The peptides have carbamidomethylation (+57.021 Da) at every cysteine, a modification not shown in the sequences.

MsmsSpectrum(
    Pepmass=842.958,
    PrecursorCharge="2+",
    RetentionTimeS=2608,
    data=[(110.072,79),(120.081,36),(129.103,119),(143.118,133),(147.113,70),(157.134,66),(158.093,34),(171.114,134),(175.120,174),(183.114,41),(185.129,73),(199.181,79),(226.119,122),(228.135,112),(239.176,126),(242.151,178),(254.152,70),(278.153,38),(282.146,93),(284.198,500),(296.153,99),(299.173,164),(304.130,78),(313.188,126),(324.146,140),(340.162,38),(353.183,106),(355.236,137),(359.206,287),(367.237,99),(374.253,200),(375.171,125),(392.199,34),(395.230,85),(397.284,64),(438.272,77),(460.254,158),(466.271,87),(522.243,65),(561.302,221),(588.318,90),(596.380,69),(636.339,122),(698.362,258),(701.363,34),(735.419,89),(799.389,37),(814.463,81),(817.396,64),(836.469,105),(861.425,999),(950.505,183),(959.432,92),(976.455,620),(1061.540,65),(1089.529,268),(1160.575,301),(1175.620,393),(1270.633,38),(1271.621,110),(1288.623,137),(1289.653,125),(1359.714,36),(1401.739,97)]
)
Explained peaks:
- 175.12: y1
- 359.21: y3
- 460.25: y4
- 561.30: y5
- 698.36: y6
- 861.43: y7
- 976.46: y8
- 1089.53: y9
- 1160.58: y10
- 1288.62: y11
- 701.36: y12++
- 171.11: b2
- 284.20: b3
- 397.28: b4
- 596.38: b6
- 158.09: y1-NH3
- 959.43: y8-NH3
- 1270.63: y11-H2O
- 143.12: a2
- 157.13: internal AL-CO
- 185.13: internal AL
- 242.15: internal IQ
- 313.19: internal IQA
- 340.16: internal HTT
- 355.24: internal IIQ
- 110.07: imm(H)
Candidates, best first:
1. GLIIQALN[+0.9840]YHTTPSR (99%)
PTMs: deamidation on N8; Chemical formula: C75H121N21O23; Backbone bonds with an ion: 12 of 14; Protein match: Kelch-like protein 34 (KLHL34, Q8N239); Organism: Homo sapiens

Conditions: Species: Homo sapiens. The enzyme used for digestion was trypsin. Precursors were fragmented using HCD.